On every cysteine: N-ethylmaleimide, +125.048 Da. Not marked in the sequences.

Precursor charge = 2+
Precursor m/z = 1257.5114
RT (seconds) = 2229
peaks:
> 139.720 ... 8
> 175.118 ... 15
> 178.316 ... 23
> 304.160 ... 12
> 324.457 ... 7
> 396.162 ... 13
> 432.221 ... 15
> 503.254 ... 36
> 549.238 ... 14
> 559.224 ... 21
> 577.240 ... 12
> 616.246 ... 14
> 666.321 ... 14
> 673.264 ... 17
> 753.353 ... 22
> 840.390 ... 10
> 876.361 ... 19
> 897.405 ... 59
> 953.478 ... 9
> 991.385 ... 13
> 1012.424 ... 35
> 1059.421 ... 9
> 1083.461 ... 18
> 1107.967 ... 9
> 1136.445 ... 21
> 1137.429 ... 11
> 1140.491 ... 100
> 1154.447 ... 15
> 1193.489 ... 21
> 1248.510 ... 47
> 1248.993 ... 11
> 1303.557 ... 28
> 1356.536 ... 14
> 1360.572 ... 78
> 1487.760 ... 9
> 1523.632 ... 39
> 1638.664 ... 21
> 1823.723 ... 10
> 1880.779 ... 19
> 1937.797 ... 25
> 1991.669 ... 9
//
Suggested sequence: AGGGGGGYGGGQDYGYGAN[+0.9840]GSSYAQER
Certainty: very strong, 99%
Also possible: -
Formula: C104H144N32O42
Monoisotopic mass: 2513.0116 Da
Error: -1.3 ppm
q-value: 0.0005
Peak annotations:
mz,ion
1140.49,y11
1360.57,y13
897.41,y8
1248.51,precursor-H2O^2
1523.63,y14
503.25,y4
1012.42,y9
1303.56,y12
1937.80,y19
753.35,y6
559.22,b8-H2O
1136.45,y23^2
1638.66,y15
1193.49,y25^2
1880.78,y18
876.36,b12
1083.46,y10
673.26,b10-H2O
1154.45,b14
175.12,y1
432.22,y3
549.24,a8
616.25,b9-H2O
666.32,y5
1356.54,b16-H2O
991.39,b13
396.16,b7-H2O
304.16,y2
577.24,b8
1137.43,b14-NH3
1248.99,precursor-NH3^2
840.39,y7
1823.72,y17
1107.97,y22^2

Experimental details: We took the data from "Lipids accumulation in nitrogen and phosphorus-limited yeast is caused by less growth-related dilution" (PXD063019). The study covers Yarrowia lipolytica and Rhodotorula toruloides. Experimental condition: strain: IFO0880; material: cells; method: label-free data-dependent acquisition, Orbitrap Fusion Lumos. The enzyme used for digestion was trypsin. The experiment used HCD for fragmentation.